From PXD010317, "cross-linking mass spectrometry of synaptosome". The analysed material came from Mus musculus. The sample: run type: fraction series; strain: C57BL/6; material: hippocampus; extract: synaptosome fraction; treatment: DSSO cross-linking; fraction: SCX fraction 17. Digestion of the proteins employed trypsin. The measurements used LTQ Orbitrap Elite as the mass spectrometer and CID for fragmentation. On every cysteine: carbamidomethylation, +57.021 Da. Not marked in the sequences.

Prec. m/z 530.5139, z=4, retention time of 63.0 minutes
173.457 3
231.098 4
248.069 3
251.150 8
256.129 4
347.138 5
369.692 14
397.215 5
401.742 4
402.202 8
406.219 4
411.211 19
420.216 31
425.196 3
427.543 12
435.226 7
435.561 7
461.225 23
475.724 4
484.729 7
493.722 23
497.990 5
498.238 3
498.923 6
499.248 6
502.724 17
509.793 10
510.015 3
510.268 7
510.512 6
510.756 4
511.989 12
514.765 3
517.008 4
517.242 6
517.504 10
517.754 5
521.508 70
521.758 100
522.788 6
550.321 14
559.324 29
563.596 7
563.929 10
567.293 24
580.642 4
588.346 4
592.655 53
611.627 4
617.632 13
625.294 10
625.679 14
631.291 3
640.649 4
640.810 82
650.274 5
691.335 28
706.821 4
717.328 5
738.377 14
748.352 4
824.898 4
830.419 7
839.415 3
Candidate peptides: {"LHTTGDLTM[Oxidation]DTDLTAANGKK": "probable, 90%"}
Modifications: oxidation on M9; Precursor error: +0.1 ppm; Organism: Mus musculus; Order not fixed by the main ion series: L1-H2, T3-G5, D10-D12, L13-T14, A15-K20
Explained peaks: [(251.150, "b2"), (369.692, "b7(2+)"), (401.742, "y8(2+)"), (411.211, "b8-H2O(2+)"), (420.216, "b8(2+)"), (427.543, "y12(3+)"), (461.225, "y13(3+)"), (484.729, "b9-H2O(2+)"), (498.923, "y14(3+)"), (510.268, "b5"), (567.293, "y11(2+)"), (588.346, "y6"), (625.294, "b6"), (640.810, "y12(2+)"), (650.274, "b12-H2O(2+)"), (691.335, "y13(2+)"), (706.821, "b13-H2O(2+)"), (738.377, "b7"), (824.898, "y16-H2O(2+)")]